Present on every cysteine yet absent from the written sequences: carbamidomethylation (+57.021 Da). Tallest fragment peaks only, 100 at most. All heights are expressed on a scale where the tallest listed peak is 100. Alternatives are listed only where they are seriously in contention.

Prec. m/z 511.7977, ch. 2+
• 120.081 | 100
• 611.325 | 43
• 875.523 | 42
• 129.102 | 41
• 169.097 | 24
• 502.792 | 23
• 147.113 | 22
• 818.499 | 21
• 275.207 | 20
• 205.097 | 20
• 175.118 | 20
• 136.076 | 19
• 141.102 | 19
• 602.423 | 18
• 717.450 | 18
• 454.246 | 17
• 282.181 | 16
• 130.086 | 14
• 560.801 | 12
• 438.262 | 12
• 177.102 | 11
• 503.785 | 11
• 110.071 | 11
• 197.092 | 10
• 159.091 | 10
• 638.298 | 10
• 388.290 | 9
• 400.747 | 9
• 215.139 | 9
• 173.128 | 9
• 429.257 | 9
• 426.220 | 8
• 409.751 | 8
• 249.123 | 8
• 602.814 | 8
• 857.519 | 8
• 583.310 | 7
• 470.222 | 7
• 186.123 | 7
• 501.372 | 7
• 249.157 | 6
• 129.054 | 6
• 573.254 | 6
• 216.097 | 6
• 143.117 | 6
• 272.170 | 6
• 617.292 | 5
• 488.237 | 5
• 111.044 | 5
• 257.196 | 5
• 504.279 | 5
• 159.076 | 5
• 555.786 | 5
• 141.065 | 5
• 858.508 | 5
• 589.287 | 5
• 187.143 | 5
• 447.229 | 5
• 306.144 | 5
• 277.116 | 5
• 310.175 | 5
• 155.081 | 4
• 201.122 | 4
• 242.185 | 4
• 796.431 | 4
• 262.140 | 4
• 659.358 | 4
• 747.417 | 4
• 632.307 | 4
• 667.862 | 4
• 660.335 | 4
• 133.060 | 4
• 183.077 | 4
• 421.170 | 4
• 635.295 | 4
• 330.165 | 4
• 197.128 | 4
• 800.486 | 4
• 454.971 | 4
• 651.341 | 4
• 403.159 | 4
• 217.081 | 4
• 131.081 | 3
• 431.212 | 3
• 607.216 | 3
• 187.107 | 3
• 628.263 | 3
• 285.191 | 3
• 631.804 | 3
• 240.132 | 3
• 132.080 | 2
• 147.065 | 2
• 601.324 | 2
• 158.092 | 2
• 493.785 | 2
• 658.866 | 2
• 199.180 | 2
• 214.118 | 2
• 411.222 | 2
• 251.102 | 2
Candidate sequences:
- FGTDTLIKK, probability 0.99
Share of listed intensity explained: 51%
Bond coverage: 8 of 8
Residues whose order the peaks leave open: none
Labelled peaks:
  120.081 immonium F
  129.102 y1-H2O
  130.086 y1-NH3
  131.081 int GT-CO
  141.065 int GT-H2O
  147.113 y1
  159.076 int GT
  177.102 a2
  187.143 int TL-CO
  197.128 int TL-H2O
  205.097 b2
  215.139 int TL
  217.081 int TD
  242.185 int IK
  257.196 y2-H2O
  275.207 y2
  306.144 b3
  330.165 int DTL
  388.290 y3
  400.747 y7-H2O^2
  403.159 b4-H2O
  409.751 y7^2
  421.170 b4
  429.257 y8-H2O^2
  431.212 int TDTL
  438.262 y8^2
  501.372 y4
  502.792 prec-H2O^2
  602.423 y5
  617.292 b6-H2O
  717.450 y6
  800.486 y7-H2O
  818.499 y7
  875.523 y8

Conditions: Sample origin: Homo sapiens. Fragmentation mode: HCD.